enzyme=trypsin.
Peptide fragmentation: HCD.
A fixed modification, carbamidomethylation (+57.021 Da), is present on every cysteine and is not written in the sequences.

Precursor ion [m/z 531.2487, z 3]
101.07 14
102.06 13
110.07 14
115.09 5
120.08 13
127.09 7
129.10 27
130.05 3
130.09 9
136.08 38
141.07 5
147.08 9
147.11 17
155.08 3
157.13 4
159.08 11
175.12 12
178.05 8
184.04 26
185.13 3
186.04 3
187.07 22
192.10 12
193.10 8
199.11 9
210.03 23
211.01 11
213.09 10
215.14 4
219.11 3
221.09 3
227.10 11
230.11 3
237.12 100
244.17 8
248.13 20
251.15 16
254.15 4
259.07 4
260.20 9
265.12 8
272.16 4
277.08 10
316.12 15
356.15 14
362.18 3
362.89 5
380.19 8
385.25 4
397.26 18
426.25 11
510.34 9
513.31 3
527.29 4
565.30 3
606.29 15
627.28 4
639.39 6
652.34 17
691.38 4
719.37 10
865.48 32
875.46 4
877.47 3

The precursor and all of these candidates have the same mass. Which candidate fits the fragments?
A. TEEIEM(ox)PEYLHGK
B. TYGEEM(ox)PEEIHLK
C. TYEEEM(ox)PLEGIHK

B. The b and y ion matches total 1 for A, 7 for B and 3 for C.

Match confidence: confident
Assignments: a2 237.12 | imm Y 136.08 | y7 865.48 | y1-H2O 129.10 | y3 397.26 | y1 147.11 | int GEE 316.12 | int PEEIH 606.29 | imm H 110.07 | int PEE 356.15 | imm E 102.06 | int PEEIHL 719.37 | y2 260.20 | y1-NH3 130.09 | y4 510.34 | b2 265.12 | int EIH 380.19 | y5 639.39 | y10-NH3^2+ 627.28 | int EIH-H2O 362.18